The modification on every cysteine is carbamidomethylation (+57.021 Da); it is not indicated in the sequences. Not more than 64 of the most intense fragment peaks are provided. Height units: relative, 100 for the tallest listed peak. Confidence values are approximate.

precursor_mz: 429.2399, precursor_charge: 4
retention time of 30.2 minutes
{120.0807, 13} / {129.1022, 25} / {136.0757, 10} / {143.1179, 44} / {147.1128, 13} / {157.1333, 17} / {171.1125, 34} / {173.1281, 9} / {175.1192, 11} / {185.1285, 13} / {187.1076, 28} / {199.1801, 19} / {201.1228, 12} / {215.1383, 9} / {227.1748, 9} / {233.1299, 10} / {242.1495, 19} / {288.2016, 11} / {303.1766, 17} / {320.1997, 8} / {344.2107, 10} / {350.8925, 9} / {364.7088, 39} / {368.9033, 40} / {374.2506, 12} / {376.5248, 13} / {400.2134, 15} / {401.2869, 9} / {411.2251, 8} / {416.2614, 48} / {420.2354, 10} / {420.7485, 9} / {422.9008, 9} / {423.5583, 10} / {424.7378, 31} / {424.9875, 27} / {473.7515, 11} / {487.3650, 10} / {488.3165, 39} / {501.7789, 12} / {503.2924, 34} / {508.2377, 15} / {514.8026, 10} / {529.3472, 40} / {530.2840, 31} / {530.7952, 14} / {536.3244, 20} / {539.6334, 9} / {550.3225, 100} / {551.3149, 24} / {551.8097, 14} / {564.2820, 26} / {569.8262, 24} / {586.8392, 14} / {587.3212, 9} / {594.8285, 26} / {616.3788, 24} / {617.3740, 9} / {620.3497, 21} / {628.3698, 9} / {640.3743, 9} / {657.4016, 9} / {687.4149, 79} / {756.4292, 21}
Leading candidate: PYTLTGGRHGSVSLLR 99%
Formula: C75H124N24O22
Monoisotopic mass: 1712.9322 Da
Backbone bonds with an ion: 8 of 15
Order taken from the database: Y2-L4, G6-S11
Annotation:
imm Y 136.08
y1 175.12
a2 233.13
y2 288.20
b11+++ 376.52
y3 401.29
parent-H2O++++ 424.74
parent-NH3++++ 424.99
y4 488.32
y15+++ 539.63
b11++ 564.28
y11++ 569.83
y12++ 620.35

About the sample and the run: Experimental condition: run type: standard. Dissociation method: HCD. The peptides are synthetic standards.